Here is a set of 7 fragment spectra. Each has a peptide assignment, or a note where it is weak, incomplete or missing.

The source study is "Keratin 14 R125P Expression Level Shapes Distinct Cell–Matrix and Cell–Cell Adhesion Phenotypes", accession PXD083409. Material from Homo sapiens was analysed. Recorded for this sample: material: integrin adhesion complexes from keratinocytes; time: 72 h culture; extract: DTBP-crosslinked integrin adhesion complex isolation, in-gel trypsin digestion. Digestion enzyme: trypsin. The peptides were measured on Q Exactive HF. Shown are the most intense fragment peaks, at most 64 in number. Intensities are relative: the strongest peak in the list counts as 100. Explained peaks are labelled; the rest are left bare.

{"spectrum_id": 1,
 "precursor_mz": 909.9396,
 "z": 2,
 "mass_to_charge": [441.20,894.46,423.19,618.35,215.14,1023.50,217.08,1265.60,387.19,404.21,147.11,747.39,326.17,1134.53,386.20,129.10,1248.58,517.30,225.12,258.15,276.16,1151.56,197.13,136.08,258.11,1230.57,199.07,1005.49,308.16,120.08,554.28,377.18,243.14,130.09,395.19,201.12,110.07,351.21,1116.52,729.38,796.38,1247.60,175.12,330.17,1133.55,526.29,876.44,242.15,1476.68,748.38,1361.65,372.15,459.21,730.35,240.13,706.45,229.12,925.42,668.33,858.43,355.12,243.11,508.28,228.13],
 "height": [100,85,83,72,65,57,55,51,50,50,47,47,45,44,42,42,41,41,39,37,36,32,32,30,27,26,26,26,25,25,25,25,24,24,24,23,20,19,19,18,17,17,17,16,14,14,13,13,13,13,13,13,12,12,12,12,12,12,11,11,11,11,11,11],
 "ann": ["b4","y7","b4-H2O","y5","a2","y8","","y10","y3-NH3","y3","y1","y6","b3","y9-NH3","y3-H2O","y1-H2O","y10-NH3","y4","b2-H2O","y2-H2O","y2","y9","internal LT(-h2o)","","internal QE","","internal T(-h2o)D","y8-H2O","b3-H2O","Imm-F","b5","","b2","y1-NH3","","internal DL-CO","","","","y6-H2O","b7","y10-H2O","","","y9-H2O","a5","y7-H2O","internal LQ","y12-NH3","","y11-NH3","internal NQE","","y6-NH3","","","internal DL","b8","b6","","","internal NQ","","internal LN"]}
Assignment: ELT(-h2o)DLNQEFETLQEK (likely); ELTD(-h2o)LNQEFETLQEK (long shot); E(-h2o)LTDLNQEFETLQEK (long shot)
Too few site-determining ions to place the modification firmly.
Protein match: Laminin subunit alpha-3 (LAMA3, Q16787) | Species: Homo sapiens | Neutral mass: 1817.865 Da

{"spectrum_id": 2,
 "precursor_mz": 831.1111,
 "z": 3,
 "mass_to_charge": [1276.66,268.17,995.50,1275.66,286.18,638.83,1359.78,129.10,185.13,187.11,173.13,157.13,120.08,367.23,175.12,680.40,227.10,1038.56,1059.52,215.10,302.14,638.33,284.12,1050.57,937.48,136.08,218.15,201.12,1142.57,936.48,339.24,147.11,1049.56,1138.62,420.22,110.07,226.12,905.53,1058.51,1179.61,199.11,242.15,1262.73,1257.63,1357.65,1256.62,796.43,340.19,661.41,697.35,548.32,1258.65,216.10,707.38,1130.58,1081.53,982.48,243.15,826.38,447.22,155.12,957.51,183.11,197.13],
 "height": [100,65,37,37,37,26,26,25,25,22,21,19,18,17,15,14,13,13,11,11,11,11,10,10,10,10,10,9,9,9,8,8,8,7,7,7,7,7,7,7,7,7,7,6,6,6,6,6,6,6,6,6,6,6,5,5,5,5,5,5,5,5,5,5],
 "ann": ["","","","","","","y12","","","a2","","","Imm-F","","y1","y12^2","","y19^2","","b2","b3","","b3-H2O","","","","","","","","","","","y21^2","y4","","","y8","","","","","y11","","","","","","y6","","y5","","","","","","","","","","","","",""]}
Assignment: DVSLGGC(cam)SLNKPPFLMLLKGSTR via the M+1 peak (very likely)
Theoretical neutral mass: 2489.3134 Da | Matched intensity: 21% | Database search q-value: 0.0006 | Protein match: Laminin subunit alpha-3 (LAMA3, Q16787) | Species: Homo sapiens | Neutral mass: 2490.311 Da (M+1 peak)

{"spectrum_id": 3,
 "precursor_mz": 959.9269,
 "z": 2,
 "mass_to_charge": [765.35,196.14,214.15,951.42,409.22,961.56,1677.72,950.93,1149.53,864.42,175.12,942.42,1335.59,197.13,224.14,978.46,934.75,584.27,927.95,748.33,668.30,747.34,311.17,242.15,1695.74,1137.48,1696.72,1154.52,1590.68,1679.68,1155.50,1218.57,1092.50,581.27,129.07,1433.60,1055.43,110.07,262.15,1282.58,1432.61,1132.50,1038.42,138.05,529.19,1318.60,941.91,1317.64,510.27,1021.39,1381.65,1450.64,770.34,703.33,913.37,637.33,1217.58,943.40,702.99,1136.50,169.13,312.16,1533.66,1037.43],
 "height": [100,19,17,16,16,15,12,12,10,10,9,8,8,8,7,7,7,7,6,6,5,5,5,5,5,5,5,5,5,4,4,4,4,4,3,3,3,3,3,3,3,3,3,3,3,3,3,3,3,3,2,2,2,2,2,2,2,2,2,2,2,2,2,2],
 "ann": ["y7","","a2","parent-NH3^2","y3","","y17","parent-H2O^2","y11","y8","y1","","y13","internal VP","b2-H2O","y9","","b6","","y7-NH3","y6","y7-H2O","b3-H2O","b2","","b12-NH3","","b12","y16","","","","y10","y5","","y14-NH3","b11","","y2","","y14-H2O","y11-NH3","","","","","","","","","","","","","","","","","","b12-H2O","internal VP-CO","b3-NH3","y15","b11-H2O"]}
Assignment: QISGT(-h2o)DGEGNNVPSGDFSR (likely); QISGTD(-h2o)GEGNNVPSGDFSR (long shot)
Too few site-determining ions to place the modification firmly.
Protein match: Laminin subunit alpha-3 (LAMA3, Q16787) | Species: Homo sapiens | Neutral mass: 1917.839 Da

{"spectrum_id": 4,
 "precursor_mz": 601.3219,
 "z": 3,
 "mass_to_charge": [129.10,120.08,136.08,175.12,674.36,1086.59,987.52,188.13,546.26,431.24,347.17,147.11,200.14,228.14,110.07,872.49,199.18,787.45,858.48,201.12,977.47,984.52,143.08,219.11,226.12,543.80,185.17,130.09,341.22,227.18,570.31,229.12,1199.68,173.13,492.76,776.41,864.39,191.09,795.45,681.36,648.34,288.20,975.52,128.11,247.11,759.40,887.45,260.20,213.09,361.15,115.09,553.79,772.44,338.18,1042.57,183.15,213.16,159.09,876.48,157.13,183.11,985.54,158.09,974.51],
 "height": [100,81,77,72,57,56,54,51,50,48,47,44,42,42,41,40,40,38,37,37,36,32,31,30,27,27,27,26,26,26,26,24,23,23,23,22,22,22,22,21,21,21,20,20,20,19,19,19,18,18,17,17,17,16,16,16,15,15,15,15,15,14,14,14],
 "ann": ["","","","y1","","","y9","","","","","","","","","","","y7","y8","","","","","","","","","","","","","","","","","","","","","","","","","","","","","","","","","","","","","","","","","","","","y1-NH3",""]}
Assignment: ELEELSLEAQGIKADR via the M+1 peak (likely); DRKTSAVSSPLLDQQR via the M+1 peak (long shot)
More than one peptide fits the precursor and some of the fragments.
Neutral mass: 1800.944 Da (M+1 peak)

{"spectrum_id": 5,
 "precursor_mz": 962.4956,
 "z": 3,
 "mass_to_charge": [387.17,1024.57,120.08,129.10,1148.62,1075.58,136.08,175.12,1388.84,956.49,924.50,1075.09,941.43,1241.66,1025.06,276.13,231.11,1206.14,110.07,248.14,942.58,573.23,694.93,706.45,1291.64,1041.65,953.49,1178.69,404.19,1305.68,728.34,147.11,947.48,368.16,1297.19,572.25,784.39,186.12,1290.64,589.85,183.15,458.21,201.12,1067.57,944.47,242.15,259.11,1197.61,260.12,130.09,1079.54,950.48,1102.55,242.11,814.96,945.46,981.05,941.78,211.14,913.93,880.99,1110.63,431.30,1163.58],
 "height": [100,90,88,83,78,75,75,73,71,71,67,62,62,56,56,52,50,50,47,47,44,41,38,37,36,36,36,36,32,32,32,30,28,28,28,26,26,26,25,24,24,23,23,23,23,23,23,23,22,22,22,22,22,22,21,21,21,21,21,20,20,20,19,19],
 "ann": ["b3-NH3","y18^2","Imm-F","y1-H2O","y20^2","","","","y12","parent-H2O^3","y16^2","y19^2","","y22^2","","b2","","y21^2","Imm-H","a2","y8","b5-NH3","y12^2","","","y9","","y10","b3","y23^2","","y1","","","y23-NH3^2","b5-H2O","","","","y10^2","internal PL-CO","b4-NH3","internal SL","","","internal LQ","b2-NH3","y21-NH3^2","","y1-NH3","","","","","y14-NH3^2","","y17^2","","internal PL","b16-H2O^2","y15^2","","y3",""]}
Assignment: QFQADFTSLSDQEPLHVAQALQK(cam)VK (likely)
Neutral mass: 2884.465 Da

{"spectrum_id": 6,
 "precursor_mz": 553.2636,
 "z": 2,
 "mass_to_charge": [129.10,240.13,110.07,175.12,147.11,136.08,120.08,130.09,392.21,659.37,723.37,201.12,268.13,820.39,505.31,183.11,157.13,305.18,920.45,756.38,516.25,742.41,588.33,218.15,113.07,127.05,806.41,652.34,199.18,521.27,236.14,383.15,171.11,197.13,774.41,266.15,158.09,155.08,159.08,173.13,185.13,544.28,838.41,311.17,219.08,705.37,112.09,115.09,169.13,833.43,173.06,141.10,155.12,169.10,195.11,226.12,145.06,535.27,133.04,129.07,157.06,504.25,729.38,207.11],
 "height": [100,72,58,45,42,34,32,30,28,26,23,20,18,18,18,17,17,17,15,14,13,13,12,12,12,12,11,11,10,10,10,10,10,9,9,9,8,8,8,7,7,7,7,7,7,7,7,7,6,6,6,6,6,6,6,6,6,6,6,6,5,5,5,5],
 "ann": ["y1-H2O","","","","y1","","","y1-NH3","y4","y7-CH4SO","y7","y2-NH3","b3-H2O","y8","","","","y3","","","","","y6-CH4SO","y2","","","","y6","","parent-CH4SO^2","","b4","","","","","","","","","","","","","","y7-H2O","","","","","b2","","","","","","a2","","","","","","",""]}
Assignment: GDID(-h2o)AM(ox)ISSAK (likely); GD(-h2o)IDAM(ox)ISSAK (long shot)
Too few site-determining ions to place the modification firmly.
Protein match: Laminin subunit alpha-3 (LAMA3, Q16787) | Species: Homo sapiens | Neutral mass: 1104.513 Da

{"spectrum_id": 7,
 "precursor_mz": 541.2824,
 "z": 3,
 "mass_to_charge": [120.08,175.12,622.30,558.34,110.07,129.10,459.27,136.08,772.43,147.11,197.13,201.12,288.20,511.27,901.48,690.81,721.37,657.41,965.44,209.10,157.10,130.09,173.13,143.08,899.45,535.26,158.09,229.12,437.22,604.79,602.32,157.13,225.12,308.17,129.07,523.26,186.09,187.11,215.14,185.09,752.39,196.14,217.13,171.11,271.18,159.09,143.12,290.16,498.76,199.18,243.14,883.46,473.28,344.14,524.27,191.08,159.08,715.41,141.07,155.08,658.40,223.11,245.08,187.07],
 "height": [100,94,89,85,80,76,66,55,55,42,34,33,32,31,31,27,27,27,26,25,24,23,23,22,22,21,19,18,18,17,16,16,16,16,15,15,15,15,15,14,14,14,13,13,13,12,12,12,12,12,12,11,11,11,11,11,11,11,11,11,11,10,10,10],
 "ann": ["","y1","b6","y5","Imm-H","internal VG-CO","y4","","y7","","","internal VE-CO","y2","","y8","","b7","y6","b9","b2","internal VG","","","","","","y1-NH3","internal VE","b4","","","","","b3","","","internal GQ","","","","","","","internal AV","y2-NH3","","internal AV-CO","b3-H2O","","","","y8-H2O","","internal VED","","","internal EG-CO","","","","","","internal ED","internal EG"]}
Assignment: HAVEGQVEDVVGNLR (near certain)
Theoretical neutral mass: 1620.8220 Da | Matched intensity: 57% | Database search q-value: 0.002 | Protein match: Laminin subunit beta-3 (LAMB3, Q13751) | Species: Homo sapiens | Neutral mass: 1620.825 Da | Cleavage: one end was not made by the enzyme